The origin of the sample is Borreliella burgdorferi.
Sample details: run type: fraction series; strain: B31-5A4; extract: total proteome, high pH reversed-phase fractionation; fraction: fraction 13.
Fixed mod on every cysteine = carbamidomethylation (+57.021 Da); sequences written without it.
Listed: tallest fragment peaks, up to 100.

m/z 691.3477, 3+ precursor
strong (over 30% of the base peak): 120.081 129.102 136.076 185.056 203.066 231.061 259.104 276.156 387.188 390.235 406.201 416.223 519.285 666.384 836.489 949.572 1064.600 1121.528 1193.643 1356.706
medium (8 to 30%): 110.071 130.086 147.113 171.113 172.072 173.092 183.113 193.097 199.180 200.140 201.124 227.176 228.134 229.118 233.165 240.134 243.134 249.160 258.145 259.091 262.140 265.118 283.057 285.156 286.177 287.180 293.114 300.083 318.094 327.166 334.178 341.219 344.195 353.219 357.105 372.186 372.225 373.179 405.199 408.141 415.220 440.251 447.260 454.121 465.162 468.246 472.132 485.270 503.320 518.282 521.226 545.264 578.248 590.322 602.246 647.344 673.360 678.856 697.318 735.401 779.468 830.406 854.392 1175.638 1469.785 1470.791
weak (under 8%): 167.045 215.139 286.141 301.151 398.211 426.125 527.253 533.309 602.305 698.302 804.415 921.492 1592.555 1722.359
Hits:
1) DDSGNLLYEDIGLYIKDK with an M+1 precursor - high, 90%
Mods: none | Share of listed intensity explained: 53% | Bond coverage: 14 of 17 | Measured neutral mass: 2071.021 Da (M+1 peak) | Residues whose order the peaks leave open: G4-L6
Fragment matches: 129.10 = y1-H2O, 130.09 = y1-NH3, 136.08 = Imm-Y, 147.11 = y1, 203.07 = a2, 231.06 = b2, 259.10 = int(SGN), 262.14 = y2, 285.16 = int(GNL), 286.14 = int(DIG), 300.08 = b3-H2O, 318.09 = b3, 334.18 = int(GLY), 341.22 = int(NLL), 357.11 = b4-H2O, 372.19 = int(SGNL), 372.23 = y3-H2O, 390.24 = y3, 406.20 = int(LYE), 408.14 = int(YED), 447.26 = int(IGLY), 472.13 = b5-NH3, 503.32 = y4, 519.29 = int(LLYE), 521.23 = int(LYED), 602.25 = b6, 666.38 = y5, 678.86 = y11^2+, 697.32 = b7-H2O, 698.30 = b7-NH3, 735.40 = y12^2+, 779.47 = y6, 836.49 = y7, 949.57 = y8, 1064.60 = y9, 1175.64 = y10-H2O, 1193.64 = y10, 1356.71 = y11, 1469.79 = y12, 1470.79 = y12 isotope